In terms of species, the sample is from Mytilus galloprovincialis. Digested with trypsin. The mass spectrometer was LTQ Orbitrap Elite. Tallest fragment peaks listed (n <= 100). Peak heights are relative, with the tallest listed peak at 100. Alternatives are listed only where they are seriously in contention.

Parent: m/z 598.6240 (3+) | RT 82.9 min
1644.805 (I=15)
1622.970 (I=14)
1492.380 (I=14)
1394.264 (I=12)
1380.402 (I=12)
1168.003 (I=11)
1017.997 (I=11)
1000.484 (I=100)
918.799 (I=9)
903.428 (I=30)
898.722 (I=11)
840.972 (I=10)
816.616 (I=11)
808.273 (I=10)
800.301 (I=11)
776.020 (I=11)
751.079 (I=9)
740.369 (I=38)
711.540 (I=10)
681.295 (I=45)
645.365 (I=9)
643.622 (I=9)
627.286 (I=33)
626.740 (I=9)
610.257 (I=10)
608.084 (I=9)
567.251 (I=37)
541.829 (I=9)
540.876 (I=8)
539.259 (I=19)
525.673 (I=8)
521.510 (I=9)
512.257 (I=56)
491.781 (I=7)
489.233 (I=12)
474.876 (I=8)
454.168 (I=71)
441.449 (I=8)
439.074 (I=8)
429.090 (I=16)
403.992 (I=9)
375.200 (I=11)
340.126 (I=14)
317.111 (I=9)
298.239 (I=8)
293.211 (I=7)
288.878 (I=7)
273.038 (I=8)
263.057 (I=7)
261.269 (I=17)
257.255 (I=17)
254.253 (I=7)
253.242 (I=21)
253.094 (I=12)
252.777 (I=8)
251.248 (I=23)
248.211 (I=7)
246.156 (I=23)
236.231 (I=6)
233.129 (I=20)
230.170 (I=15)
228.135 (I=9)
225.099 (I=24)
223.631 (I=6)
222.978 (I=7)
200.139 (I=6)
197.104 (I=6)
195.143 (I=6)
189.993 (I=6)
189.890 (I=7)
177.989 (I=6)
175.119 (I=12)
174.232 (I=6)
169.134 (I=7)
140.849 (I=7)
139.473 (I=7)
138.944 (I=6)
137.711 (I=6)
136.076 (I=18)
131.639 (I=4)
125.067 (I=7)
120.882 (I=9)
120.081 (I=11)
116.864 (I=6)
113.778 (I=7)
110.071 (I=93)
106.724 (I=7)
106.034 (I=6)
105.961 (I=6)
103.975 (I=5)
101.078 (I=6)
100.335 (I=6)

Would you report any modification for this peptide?
No modification to report.

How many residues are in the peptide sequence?
It has 15 residues.

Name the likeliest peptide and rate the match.
HSDNINLPYLDHEAR (99%)

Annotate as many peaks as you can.
imm. H = 110.071 | imm. Y = 136.076 | y1+ = 175.119 | a2+ = 197.104 | internal NI-CO = 200.139 | b2+ = 225.099 | internal NI = 228.135 | y2+ = 246.156 | internal DH = 253.094 | internal SDN = 317.111 | b3+ = 340.126 | y3+ = 375.200 | b4+ = 454.168 | internal PYLD = 489.233 | y4+ = 512.257 | a5+ = 539.259 | b5+ = 567.251 | y5-NH3+ = 610.257 | y5+ = 627.286 | b6+ = 681.295 | y6+ = 740.369 | y7+ = 903.428 | y8+ = 1000.484

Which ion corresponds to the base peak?
The ion observed at m/z 1000.484 is y8+. It represents the last 8 residues (PYLDHEAR), charge 1+.

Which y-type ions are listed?
y1, y2, y3, y4, y5, y6, y7 and y8.

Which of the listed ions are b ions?
b2, b3, b4, b5 and b6.